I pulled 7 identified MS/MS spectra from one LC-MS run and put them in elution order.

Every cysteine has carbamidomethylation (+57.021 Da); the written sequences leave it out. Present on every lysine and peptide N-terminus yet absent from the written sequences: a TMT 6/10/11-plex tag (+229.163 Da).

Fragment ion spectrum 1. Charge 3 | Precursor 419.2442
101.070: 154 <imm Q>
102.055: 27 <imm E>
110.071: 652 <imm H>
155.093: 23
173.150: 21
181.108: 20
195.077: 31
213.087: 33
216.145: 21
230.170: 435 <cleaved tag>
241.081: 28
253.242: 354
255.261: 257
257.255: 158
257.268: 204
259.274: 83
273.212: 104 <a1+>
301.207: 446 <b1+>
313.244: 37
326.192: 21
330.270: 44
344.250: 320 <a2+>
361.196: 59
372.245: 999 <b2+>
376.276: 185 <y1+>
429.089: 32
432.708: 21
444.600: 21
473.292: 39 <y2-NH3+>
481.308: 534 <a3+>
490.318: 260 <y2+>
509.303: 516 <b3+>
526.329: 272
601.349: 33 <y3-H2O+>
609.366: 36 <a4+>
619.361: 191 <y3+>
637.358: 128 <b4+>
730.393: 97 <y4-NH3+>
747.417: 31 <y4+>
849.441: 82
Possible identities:
#1 AAHQENK [99%]
Precursor mass error: +1.7 ppm | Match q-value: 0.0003 | Neutral mass: 1254.711 Da

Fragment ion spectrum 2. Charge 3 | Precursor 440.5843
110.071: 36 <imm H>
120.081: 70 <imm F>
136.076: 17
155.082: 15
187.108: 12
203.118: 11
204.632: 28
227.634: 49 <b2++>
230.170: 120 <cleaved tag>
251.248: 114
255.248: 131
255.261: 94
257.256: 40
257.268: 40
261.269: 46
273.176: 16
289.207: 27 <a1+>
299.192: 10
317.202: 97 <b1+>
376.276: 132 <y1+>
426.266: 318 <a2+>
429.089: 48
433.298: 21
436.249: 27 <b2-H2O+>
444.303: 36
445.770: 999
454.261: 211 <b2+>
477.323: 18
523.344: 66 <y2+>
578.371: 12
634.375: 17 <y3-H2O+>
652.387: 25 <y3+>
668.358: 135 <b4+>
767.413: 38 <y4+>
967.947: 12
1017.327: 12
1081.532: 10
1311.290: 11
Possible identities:
#1 SHVDEFK [99%]
Precursor mass error: +1.8 ppm | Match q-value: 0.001 | Neutral mass: 1318.731 Da

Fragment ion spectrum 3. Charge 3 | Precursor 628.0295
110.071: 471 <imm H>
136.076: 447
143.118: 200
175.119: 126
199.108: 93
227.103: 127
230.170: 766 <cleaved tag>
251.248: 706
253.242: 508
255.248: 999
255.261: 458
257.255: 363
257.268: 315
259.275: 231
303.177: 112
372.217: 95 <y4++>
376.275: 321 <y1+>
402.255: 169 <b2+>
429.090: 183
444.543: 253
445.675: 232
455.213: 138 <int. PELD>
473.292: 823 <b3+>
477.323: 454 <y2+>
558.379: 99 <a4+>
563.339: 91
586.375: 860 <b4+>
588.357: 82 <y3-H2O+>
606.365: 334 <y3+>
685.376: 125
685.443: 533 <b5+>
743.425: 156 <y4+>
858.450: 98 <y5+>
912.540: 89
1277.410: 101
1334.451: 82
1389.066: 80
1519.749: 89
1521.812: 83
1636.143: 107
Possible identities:
#1 TAAIVPELDHETK [99%]
Precursor mass error: +2.8 ppm | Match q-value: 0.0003 | Neutral mass: 1881.067 Da

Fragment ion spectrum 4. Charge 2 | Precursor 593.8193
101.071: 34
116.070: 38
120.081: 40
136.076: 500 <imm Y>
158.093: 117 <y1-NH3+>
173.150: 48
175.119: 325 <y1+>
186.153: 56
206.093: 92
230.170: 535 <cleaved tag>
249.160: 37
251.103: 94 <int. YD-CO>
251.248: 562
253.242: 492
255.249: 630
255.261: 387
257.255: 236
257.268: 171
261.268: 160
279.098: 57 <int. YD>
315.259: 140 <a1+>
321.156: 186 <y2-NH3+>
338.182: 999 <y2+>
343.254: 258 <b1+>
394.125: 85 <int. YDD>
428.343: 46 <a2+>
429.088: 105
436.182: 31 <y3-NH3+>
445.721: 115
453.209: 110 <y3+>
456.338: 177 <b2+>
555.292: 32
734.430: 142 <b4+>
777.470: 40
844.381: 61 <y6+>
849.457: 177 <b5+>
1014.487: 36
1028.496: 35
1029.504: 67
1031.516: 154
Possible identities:
#1 LLYDDYR [99%]
Precursor mass error: +0.6 ppm | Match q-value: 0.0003 | Neutral mass: 1185.624 Da

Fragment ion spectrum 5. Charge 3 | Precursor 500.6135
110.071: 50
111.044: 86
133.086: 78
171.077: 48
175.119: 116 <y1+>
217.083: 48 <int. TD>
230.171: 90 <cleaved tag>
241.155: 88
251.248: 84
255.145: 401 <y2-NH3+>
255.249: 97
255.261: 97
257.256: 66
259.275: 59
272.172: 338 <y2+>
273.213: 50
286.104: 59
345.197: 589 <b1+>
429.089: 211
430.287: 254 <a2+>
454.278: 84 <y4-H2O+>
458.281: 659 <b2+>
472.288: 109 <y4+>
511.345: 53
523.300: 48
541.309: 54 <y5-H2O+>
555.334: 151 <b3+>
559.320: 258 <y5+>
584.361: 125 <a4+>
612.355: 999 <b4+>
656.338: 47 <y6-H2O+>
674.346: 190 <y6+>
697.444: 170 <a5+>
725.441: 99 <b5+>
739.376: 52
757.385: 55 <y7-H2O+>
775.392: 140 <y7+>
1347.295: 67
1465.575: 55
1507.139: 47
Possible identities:
#1 DIPGLTDSTVPR [99%]
Precursor mass error: -0.5 ppm | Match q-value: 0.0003 | Neutral mass: 1498.819 Da

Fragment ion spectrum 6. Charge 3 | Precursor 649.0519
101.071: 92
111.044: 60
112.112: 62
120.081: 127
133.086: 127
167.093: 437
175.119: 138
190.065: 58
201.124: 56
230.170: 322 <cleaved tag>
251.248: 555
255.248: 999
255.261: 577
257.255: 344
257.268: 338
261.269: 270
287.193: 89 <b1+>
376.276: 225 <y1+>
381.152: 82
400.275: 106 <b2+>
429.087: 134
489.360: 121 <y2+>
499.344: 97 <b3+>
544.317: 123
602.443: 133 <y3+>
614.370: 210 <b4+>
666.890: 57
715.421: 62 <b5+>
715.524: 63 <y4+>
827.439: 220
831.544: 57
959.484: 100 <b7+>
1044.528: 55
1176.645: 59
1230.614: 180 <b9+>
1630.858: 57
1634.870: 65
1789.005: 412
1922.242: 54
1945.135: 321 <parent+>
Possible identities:
#1 GIVDTEDRDILLK [99%]
Precursor mass error: +2.1 ppm | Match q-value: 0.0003 | Neutral mass: 1944.134 Da

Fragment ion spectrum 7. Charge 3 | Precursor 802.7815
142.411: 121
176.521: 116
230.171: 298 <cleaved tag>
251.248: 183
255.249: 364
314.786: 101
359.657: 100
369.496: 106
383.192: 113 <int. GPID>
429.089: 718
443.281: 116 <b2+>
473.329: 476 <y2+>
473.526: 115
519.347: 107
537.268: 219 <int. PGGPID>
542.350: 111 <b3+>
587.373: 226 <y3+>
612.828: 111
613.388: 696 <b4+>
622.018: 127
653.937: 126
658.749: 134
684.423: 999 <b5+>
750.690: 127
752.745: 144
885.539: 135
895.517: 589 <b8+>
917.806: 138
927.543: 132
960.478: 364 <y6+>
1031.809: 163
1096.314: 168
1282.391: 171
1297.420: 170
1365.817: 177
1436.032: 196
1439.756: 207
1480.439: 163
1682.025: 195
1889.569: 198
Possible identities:
#1 VNVAAPGGPIDLIEDENPK [90%]
Precursor mass error: +0.8 ppm | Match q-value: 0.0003 | Neutral mass: 2405.323 Da

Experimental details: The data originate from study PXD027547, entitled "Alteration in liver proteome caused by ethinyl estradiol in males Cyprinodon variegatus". This one is from Cyprinodon variegatus. The sample: run type: fraction series; material: liver; sex: male; TMT mix: 5 ethinyl estradiol 100 ng/L pools and 5 solvent control (DMSO) pools; time: 7 days exposure. Peptides were produced with trypsin as the protease. Instrument: LTQ Orbitrap Elite.